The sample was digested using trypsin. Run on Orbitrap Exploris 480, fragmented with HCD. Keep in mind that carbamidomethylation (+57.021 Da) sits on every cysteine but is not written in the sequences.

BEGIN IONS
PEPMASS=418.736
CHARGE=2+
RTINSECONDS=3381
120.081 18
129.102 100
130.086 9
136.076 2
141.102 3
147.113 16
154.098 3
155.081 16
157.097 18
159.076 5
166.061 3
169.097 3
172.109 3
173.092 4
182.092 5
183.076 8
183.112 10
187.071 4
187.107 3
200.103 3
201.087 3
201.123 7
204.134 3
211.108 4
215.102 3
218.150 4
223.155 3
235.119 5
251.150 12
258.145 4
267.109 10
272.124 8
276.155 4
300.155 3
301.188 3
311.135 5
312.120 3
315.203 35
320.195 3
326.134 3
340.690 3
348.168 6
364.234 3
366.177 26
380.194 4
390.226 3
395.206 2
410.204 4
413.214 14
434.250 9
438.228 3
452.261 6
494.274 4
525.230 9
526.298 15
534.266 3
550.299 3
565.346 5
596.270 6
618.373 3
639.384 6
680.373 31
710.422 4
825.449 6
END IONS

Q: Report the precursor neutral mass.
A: 835.457 Da, obtained as 2 × (m/z − 1.00728).

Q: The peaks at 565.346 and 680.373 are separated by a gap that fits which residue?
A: The residue matching the gap of 115.027 is aspartate (D), residue mass 115.027.

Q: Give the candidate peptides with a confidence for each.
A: GVDLHPAK [very strong, 99%]

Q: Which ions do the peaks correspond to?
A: 129.102 is a2 | 315.203 is y3 | 680.373 is y6 | 366.177 is internal DLH | 157.097 is b2 | 147.113 is y1 | 251.150 is internal LH | 434.250 is y4-H2O | 130.086 is y1-NH3 | 272.124 is b3 | 201.123 is y2-NH3 | 452.261 is y4 | 565.346 is y5 | 235.119 is internal HP | 218.150 is y2 | 187.107 is internal VD-CO | 141.102 is internal PA-CO | 390.226 is y7^2+ | 169.097 is internal PA | 215.102 is internal VD | 340.690 is y6^2+ | 223.155 is internal LH-CO

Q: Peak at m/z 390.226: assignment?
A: m/z 390.226 corresponds to y7^2+, i.e. the last 7 residues (VDLHPAK), charge 2+.

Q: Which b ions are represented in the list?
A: b2 and b3.

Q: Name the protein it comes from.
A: Protein 4.1 homolog isoform X1 (LOC113494423, A0A7E5VJS5), residues 220 to 227.

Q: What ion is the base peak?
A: Ion a2 is the peak at m/z 129.102: the first 2 residues (GV), charge 1+, minus CO.